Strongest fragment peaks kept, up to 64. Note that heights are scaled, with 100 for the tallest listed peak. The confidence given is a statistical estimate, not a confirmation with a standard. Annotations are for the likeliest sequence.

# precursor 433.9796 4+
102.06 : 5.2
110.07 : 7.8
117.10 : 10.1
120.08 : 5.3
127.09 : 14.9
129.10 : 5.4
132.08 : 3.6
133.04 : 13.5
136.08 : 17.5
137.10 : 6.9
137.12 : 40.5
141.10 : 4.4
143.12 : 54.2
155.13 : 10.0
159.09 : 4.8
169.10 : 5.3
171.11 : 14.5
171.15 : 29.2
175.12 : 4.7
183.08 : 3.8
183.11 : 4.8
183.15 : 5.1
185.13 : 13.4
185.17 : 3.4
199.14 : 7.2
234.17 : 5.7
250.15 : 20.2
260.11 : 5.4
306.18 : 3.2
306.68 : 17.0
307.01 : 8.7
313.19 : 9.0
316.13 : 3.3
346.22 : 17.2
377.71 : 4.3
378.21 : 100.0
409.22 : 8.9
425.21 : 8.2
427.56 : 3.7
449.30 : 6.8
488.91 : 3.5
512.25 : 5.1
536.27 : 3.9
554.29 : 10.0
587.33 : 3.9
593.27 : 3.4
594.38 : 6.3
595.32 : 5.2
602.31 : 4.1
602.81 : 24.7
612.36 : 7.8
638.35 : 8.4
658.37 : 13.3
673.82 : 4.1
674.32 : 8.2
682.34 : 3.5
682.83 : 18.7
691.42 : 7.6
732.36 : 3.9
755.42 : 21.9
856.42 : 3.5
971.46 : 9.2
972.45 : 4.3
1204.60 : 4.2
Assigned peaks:
102.06	immonium E
133.04	immonium C(cam)
136.08	immonium Y
143.12	a(2)
171.11	b(2)
185.13	y(1)
306.68	y(4)^2
313.19	y(2)
449.30	y(3)
554.29	y(8)^2
593.27	int PK[Label:13C(6)15N(2)]DED
602.81	y(9)^2
612.36	y(4)
673.82	y(10)-H2O^2
674.32	y(10)-NH3^2
682.83	y(10)^2
732.36	y(11)^2
971.46	y(7)
Rank 1: AVVVC[Carbamidomethyl]PK[Label:13C(6)15N(2)]DEDYK[Label:13C(6)15N(2)]QR[Label:13C(6)15N(4)] [0.99]
Modified residues: carbamidomethylation on C5, a heavy SILAC label on K7, a heavy SILAC label on K12 and a heavy SILAC label on R14
Chemical formula: C55[13C]18H119N13[15N]8O24S
Calculated mass: 1731.8824 Da
Backbone bonds with an ion: 10 of 13
Source protein: Heterogeneous nuclear ribonucleoprotein U (HNRNPU, Q00839)
Residues: 603-616
Observed mass: 1731.889 Da

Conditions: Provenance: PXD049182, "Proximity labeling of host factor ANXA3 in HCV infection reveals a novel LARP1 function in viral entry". Experimental condition: organism: Homo sapiens; hepatitis C virus; strain: Huh7.5; material: cell lysate streptavidin pull-down; extract: biotinylated proteins, streptavidin enrichment, in-gel trypsin digest. The sample was digested using trypsin. Tandem mass spectra were obtained on Q Exactive by means of HCD fragmentation.